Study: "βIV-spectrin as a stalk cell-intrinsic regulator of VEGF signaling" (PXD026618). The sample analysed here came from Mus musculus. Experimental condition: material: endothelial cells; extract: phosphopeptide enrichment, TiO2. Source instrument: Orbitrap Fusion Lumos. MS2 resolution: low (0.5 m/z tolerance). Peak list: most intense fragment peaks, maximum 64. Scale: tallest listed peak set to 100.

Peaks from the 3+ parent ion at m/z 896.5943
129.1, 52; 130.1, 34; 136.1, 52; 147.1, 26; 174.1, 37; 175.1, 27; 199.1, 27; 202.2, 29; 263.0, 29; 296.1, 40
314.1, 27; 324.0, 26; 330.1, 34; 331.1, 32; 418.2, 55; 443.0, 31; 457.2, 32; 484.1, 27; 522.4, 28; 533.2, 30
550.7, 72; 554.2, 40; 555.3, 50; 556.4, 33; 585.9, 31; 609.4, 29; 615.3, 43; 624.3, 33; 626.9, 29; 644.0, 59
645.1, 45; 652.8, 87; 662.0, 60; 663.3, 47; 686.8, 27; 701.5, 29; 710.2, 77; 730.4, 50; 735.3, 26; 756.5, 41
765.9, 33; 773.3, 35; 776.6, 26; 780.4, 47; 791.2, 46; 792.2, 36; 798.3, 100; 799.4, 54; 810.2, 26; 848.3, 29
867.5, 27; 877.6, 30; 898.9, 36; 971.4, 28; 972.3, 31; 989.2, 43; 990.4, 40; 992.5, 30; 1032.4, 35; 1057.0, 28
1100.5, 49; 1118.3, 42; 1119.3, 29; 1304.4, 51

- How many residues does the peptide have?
  21 amino acid residues.

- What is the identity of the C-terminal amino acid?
  The residue is lysine (K).

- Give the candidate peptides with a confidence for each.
  NSES(+79.97)DM(+15.99)DS(+79.97)EDGEES(+79.97)EEEDRDK
Confidence: very likely, 90%
Other candidates: NS(+79.97)ES(+79.97)DM(+15.99)DSEDGEES(+79.97)EEEDRDK (long shot, 5%)
These differ only in where the modification sits.

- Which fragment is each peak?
  147.1  y1
418.2  y3
533.2  y4
791.2  y6
701.5  y11 2+
1118.3  y9-H3PO4
314.1  b3-NH3
174.1  a2
662.0  y5 or b6-H3PO4
989.2  y8-H3PO4 or y16-H3PO4 2+
1119.3  y9-H3PO4 iso1

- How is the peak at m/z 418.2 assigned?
  The peak at m/z 418.2 comes from y3, that is, the last 3 residues (RDK), charge 1+.

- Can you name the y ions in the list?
  y1, y3, y4, y6 and y11.

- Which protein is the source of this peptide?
  Myb-binding protein 1A (Mybbp1a, Q7TPV4), residues 729 to 749.